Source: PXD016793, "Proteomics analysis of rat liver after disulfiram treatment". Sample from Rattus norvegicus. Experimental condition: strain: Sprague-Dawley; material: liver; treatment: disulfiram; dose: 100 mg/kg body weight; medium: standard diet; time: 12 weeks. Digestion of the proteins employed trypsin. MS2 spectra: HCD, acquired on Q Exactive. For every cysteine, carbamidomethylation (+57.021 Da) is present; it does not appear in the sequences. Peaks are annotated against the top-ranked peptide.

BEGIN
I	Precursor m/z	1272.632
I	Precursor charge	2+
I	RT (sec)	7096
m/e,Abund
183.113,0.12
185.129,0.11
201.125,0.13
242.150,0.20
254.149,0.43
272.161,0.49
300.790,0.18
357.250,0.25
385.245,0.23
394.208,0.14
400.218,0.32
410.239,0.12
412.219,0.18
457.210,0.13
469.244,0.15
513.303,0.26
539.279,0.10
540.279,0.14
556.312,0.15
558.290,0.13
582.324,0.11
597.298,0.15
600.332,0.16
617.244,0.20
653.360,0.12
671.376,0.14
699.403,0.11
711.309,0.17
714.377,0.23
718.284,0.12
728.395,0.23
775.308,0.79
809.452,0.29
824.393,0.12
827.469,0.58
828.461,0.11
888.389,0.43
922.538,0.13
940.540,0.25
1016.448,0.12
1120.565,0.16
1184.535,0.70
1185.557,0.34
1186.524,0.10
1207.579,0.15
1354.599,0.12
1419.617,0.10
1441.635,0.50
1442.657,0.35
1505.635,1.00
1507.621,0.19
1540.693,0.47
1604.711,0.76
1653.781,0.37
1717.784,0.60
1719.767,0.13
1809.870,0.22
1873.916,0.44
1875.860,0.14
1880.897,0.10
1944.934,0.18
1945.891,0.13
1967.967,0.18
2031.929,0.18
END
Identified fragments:
  457.21 y3
  617.24 y4
  718.28 y5
  775.31 y6
  888.39 y7
  1016.45 y8
  1184.54 y10
  1505.64 y13
  1604.71 y14
  1717.78 y15
  1873.92 y17
  1944.93 y18
  2031.93 y19
  201.13 b2
  272.16 b3
  385.25 b4
  513.30 b5
  600.33 b6
  671.38 b7
  728.40 b8
  827.47 b9
  940.54 b10
  711.31 y6-CH4SO
  824.39 y7-CH4SO
  1441.64 y13-CH4SO
  1207.58 y23-NH3²⁺
  183.11 b2-H2O
  254.15 b3-H2O
  582.32 b6-H2O
  653.36 b7-H2O
  809.45 b9-H2O
  922.54 b10-H2O
  357.25 a4
  185.13 internal AL
  242.15 internal LQ
  400.22 internal SALQ
  410.24 internal PAQL
Best match: ISALQSAGVIVSM[+15.9949]SPAQLGTCM[+15.9949]YK [0.99]
Molecular formula: C108H182N28O36S3
Matched intensity: 70%
Backbone bonds with an ion: 17 of 23
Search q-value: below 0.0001
Protein match: Succinate--CoA ligase [ADP/GDP-forming] subunit alpha, mitochondrial (Suclg1, P13086)
Protein's organism: Rattus norvegicus
Neutral mass: 2543.249 Da